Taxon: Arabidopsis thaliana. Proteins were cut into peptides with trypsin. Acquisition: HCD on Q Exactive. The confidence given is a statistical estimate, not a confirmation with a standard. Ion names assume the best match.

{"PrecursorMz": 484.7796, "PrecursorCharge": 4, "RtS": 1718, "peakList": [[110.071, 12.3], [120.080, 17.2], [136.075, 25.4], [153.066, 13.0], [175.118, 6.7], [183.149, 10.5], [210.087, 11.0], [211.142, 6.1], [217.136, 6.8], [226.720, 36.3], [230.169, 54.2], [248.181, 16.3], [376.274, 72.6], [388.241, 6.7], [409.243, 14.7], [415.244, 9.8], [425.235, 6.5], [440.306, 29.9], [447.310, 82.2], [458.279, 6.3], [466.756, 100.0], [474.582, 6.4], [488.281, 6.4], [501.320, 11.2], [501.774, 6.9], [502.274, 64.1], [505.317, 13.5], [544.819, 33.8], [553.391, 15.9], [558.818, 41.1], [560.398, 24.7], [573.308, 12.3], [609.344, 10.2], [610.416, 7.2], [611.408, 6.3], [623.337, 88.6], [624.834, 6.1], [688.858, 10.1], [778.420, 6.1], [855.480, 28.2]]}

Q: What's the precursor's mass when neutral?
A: First m/z − 1.00728, then × 4: 1935.089 Da.

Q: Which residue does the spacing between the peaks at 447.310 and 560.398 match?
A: The step is 113.088; leucine or isoleucine (L/I) has residue mass 113.084 and matches it.

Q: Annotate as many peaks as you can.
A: whole tag 230.169, y1+ 376.274, b3++ 409.243, y2+ 447.310, y6-H2O++ 458.279, b4++ 466.756, b5++ 502.274, b6++ 558.818, y3+ 560.398, b7++ 623.337, b8++ 688.858

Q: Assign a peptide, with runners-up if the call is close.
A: [TMT6plex]-DK[TMT6plex]DDAIEMLAK[TMT6plex]
Confidence in the match: firm

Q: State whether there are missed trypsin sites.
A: Count: 1. Location: after K2.

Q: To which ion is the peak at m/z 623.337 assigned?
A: The peak at m/z 623.337 is b7++: the first 7 residues (DKDDAIE), charge 2+.

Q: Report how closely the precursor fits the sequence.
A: Error in ppm: -3.2 (calculated m/z 484.7812).